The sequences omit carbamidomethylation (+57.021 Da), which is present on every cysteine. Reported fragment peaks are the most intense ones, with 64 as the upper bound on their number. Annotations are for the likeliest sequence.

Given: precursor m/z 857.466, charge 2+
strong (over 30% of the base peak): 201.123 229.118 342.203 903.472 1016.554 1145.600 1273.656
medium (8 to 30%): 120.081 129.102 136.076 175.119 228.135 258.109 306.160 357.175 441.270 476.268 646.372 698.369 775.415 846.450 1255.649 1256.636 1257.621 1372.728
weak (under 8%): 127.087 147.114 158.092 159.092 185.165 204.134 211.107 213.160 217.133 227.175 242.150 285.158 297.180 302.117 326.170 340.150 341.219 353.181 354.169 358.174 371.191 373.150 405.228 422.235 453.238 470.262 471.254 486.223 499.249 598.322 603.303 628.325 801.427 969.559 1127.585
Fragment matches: y1-17 158.092, y1 175.119, LV-28 internal 185.165, a2 201.123, b2-18 211.107, LV internal 213.160, LL internal 227.175, VQ internal 228.135, b2 229.118, IGA internal 242.150, QE internal 258.109, y2 306.160, LVQ internal 341.219, b3 342.203, QEI-18 internal 353.181, VQE internal 357.175, QEI internal 371.191, y3 405.228, b4 441.270, LVQE internal 470.262, y4 476.268, y12-18^2+ 628.325, y6 646.372, b6 698.369, y7 775.415, y8 846.450, y9 903.472, y10 1016.554, y11-18 1127.585, y11 1145.600, y12-18 1255.649, y12-17 1256.636, y12 1273.656, y13 1372.728
Proposed peptides:
1. DLLVQEIGAEGLAVMR - 99%
PTMs: none; Formula: C74H128N20O24S; Calculated mass: 1712.9131 Da; Matched intensity: 86%; From protein: Probable D-lactate dehydrogenase, mitochondrial (DPMN_171111, A0A9D4IDV7); Residues: 437-452; Species: Dreissena polymorpha; Measured neutral mass: 1712.917 Da; Order not fixed by the main ion series: D1-L2, G11-L12

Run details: Sample origin: Dreissena polymorpha. Enzymatic digestion was performed using trypsin. The mass spectrometer was Q Exactive HF.